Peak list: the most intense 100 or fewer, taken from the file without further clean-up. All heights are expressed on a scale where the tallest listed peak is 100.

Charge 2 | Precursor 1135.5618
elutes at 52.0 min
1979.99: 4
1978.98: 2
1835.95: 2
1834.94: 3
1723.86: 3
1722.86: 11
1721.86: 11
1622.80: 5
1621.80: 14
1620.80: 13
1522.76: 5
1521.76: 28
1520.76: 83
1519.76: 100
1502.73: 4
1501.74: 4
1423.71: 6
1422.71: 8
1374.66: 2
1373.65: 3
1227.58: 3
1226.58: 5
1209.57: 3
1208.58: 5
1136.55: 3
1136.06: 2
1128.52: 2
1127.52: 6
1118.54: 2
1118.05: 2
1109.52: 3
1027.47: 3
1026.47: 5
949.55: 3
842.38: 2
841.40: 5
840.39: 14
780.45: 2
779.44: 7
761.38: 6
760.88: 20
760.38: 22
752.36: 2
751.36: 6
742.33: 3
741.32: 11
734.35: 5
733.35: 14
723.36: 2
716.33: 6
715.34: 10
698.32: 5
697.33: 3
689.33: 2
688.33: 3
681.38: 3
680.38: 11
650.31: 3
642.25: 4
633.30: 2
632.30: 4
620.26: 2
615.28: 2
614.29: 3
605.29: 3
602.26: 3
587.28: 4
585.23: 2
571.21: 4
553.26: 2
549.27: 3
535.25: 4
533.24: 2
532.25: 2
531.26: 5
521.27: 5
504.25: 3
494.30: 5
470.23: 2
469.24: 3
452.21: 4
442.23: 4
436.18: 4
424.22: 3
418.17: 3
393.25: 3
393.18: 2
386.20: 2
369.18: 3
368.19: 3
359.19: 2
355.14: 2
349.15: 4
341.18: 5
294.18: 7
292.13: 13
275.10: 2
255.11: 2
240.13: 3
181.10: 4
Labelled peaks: b2-NH3 275.10, b2 292.13, y2 294.18, b3 349.15, internal PPC(cam) 355.14, internal GSLT 359.19, internal QGSL 386.20, y3 393.25, b4-H2O 418.17, b4 436.18, y4 494.30, a5 521.27, b5-H2O 531.26, b5 549.27, b6-H2O 632.30, b6-H2O isotope 633.30, internal PPC(cam)SEA 642.25, b6 650.31, y5 680.38, y5 isotope 681.38, b7-H2O 733.35, b7-H2O isotope 734.35, b7 751.36, b7 isotope 752.36, y13^2+ 760.38, y13^2+ isotope 760.88, y13^2+ 2nd isotope 761.38, y6 779.44, y6 isotope 780.45, y8 949.55, y12 1422.71, y12 isotope 1423.71, y13-H2O 1501.74, y13-H2O isotope 1502.73, y13 1519.76, y13 isotope 1520.76, y13 2nd isotope 1521.76, y13 3rd isotope 1522.76, y14 1620.80, y14 isotope 1621.80, y14 2nd isotope 1622.80, y15 1721.86, y15 isotope 1722.86, y15 2nd isotope 1723.86, y16 1834.94, y16 isotope 1835.95, y18 1978.98, y18 isotope 1979.99
Peptide candidates:
- YQGSLTTPPC(cam)SEAVVWTVFK: 99%
Modified residues: carbamidomethylation on C10
Backbone bonds with an ion: 13 of 19
Measured neutral mass: 2269.109 Da
Order not fixed by the main ion series: Y1-Q2, P9-E12, A13-V14, F19-K20

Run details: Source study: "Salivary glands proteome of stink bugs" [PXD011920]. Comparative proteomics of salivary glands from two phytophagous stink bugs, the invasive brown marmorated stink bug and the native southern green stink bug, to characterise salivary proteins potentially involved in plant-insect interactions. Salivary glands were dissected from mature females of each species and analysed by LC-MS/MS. Sample details: material: salivary glands (mature females); extract: soluble protein, trypsin digest. Digested with trypsin. Instrument used: Q Exactive Plus.